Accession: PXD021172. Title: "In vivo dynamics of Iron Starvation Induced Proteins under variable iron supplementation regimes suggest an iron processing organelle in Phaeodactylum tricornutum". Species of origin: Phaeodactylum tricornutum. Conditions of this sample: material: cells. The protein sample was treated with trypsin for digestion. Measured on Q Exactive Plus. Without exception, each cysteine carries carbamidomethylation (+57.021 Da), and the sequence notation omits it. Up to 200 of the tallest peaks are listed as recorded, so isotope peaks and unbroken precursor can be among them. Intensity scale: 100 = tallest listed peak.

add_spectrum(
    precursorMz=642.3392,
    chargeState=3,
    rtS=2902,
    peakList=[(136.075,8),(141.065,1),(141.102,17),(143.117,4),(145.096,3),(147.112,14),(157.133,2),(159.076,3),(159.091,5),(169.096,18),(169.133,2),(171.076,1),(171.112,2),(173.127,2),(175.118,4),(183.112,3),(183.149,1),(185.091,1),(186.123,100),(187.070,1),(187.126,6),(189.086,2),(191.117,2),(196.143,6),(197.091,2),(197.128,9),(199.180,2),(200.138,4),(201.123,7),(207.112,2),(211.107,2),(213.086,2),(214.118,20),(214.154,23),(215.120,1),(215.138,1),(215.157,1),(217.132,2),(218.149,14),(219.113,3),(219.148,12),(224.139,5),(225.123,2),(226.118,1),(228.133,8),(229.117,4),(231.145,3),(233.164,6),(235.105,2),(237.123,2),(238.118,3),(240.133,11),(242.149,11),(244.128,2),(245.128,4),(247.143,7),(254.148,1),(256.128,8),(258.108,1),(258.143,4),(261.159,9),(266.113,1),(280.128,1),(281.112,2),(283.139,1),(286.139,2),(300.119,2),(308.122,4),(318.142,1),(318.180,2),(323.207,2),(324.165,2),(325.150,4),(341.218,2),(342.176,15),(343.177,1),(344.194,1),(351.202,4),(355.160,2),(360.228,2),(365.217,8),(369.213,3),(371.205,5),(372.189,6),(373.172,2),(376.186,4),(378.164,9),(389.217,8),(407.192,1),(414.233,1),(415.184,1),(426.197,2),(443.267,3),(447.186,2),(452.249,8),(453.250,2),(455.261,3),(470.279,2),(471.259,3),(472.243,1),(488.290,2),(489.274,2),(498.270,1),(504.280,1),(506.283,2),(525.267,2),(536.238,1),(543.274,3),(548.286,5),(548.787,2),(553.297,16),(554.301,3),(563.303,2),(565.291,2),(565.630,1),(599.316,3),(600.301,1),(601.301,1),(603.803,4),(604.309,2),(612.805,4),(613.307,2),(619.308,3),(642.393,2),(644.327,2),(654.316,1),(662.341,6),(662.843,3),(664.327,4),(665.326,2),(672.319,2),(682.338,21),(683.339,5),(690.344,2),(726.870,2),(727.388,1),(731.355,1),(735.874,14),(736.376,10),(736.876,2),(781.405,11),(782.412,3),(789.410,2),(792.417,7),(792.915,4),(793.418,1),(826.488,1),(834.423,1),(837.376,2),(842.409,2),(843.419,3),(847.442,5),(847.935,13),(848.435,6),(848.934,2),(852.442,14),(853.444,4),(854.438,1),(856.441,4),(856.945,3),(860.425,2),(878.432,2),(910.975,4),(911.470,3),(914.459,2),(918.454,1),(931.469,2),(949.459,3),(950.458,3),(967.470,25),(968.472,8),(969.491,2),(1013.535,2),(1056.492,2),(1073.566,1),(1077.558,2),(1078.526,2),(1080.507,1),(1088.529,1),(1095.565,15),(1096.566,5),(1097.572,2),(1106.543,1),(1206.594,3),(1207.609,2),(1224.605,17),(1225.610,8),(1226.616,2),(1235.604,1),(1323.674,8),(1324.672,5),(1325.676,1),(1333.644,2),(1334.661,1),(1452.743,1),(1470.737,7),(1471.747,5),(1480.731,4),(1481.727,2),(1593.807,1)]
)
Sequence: NVQIFVEKDAVETSFAK
Estimated probability: 99%
Other possibilities: none close
Modifications: none
Calculated mass: 1923.9942 Da
Mass error: +0.8 ppm
Share of listed intensity explained: 72%
Cleavages seen: 15 of 16
Protein: Photosystem I P700 chlorophyll a apoprotein A1 (psaA, A0T0L9)
Protein positions: 12-28
Taxon: Phaeodactylum tricornutum
Order taken from the database: N1-V2
Fragment annotation: 143.117 is internal AV-CO, 147.112 is y(1), 159.076 is internal DA-CO, 171.076 is internal TS-H2O, 171.112 is internal AV, 183.112 is y(3)^2, 186.123 is a(2), 187.070 is internal DA, 187.126 is a(2) M+1, 189.086 is internal TS, 191.117 is internal FA-CO, 197.091 is b(2)-NH3, 200.138 is y(2)-H2O, 201.123 is y(2)-NH3, 207.112 is internal SF-CO, 211.107 is internal VE-H2O, 214.118 is b(2), 214.154 is internal QI-CO, 215.120 is b(2) M+1, 215.157 is internal QI-CO M+1, 218.149 is y(2), 219.113 is internal FA, 219.148 is internal FV-CO, 228.133 is internal VQ, 229.117 is internal VE, 233.164 is internal IF-CO, 235.105 is internal SF, 240.133 is internal EK-H2O, 242.149 is internal QI, 244.128 is internal KD, 247.143 is internal FV, 258.143 is internal EK, 261.159 is internal IF, 286.139 is internal DAV, 324.165 is b(3)-H2O, 325.150 is b(3)-NH3, 341.218 is internal VQI, 342.176 is b(3), 343.177 is b(3) M+1, 355.160 is internal EKD-H2O, 360.228 is internal IFV, 365.217 is y(3), 373.172 is internal EKD, 376.186 is internal FVE, 389.217 is internal QIF, 407.192 is internal TSFA, 414.233 is internal KDAV, 415.184 is internal DAVE, 452.249 is y(4), 453.250 is y(4) M+1, 455.261 is b(4), 471.259 is b(8)-NH3^2, 504.280 is internal FVEK, 548.286 is y(10)^2, 548.787 is y(10)^2 M+1, 553.297 is y(5), 554.301 is y(5) M+1, 603.803 is y(11)-H2O^2, 604.309 is y(11)-H2O^2 M+1, 612.805 is y(11)^2, 613.307 is y(11)^2 M+1, 662.341 is y(12)^2, 662.843 is y(12)^2 M+1, 664.327 is y(6)-H2O, 665.326 is y(6)-H2O M+1, 682.338 is y(6), 683.339 is y(6) M+1, 726.870 is y(13)-H2O^2, 735.874 is y(13)^2, 736.376 is y(13)^2 M+1, 736.876 is y(13)^2 M+2, 781.405 is y(7), 782.412 is y(7) M+1, 792.417 is y(14)^2, 792.915 is y(14)^2 M+1, 793.418 is y(14)^2 M+2, 847.442 is y(15)-H2O^2, 847.935 is y(15)-NH3^2, 848.435 is y(15)-NH3^2 M+1, 848.934 is y(15)-NH3^2 M+2, 852.442 is y(8), 853.444 is y(8) M+1, 856.441 is y(15)^2, 856.945 is y(15)^2 M+1, 949.459 is y(9)-H2O, 950.458 is y(9)-H2O M+1, 967.470 is y(9), 968.472 is y(9) M+1, 1073.566 is b(9), 1077.558 is y(10)-H2O, 1095.565 is y(10), 1096.566 is y(10) M+1, 1097.572 is y(10) M+2, 1206.594 is y(11)-H2O, 1224.605 is y(11), 1225.610 is y(11) M+1, 1226.616 is y(11) M+2, 1323.674 is y(12), 1324.672 is y(12) M+1, 1325.676 is y(12) M+2, 1452.743 is y(13)-H2O, 1470.737 is y(13), 1471.747 is y(13) M+1